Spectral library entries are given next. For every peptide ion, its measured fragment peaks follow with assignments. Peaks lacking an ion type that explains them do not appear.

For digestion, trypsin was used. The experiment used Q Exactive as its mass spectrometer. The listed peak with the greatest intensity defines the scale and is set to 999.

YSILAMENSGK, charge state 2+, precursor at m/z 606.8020
104.054 <69> Imm-M
129.103 <290> y1-H2O
130.087 <73> y1-NH3
136.076 <999> Imm-Y
147.113 <129> y1
173.129 <135> SI-CO internal
175.089 <70> AM-CO internal
185.129 <95> LA internal
199.181 <105> IL-CO internal
201.125 <131> SI internal
203.085 <59> AM internal
204.135 <82> y2
223.109 <310> a2
227.176 <64> IL internal
233.092 <133> b2-H2O
251.103 <255> b2
261.091 <52> ME internal
291.168 <270> y3
314.208 <82> SIL internal
346.177 <196> b3-H2O
388.184 <77> y4-NH3
405.212 <250> y4
516.240 <69> y5-H2O
534.253 <211> y5
665.293 <211> y6
736.330 <499> y7
849.419 <296> y8
962.491 <72> y9
Est. probability: 99%

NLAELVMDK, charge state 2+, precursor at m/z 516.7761
129.103 <246> y1-H2O
130.087 <130> y1-NH3
147.113 <255> y1
173.092 <65> AE-CO internal
185.165 <126> LV-CO internal
200.140 <999> a2
201.088 <287> AE internal
211.108 <67> b2-NH3
213.160 <89> LV internal
215.140 <59> EL-CO internal
228.135 <219> b2
243.134 <81> EL internal
262.140 <323> y2
314.172 <400> LAE internal
393.181 <423> y3
413.241 <99> AELV internal
492.250 <218> y4
605.337 <107> y5
734.375 <110> y6
805.412 <225> y7
Est. probability: 99%

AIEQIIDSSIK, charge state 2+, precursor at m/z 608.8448
101.071 <61> Imm-Q
102.056 <102> Imm-E
129.103 <169> y1-H2O
130.087 <98> y1-NH3
147.113 <168> y1
157.134 <999> a2
185.129 <339> b2
201.123 <36> SI internal
214.156 <50> QI-CO internal
229.118 <53> ID internal
240.099 <229> EQ-H2O internal
242.150 <52> QI internal
258.109 <188> EQ internal
260.198 <78> y2
314.172 <51> b3
342.203 <42> IID internal
347.229 <76> y3
353.183 <130> IEQ-H2O internal
371.196 <93> IEQ internal
403.183 <51> IDSS internal
434.261 <294> y4
549.288 <290> y5
662.373 <391> y6
775.455 <249> y7
886.493 <121> y8-NH3
1014.541 <58> y9-H2O
1032.555 <193> y9
Est. probability: 99%

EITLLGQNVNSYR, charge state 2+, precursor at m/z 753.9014
102.056 <31> a1
136.076 <54> Imm-Y
158.093 <44> y1-NH3
175.120 <188> y1
186.088 <30> GQ internal
215.140 <472> a2
225.124 <109> b2-H2O
243.134 <172> b2
300.130 <25> GQN internal
326.172 <372> b3-H2O
328.224 <24> ITL internal
344.183 <155> b3
425.217 <32> y3
439.254 <92> b4-H2O
457.267 <30> b4
522.235 <36> y4-NH3
539.262 <72> y4
638.328 <58> y5
880.424 <79> y7
920.427 <90> y8-NH3
937.450 <999> y8
1050.532 <476> y9
1163.614 <114> y10
1264.669 <168> y11
Est. probability: 99%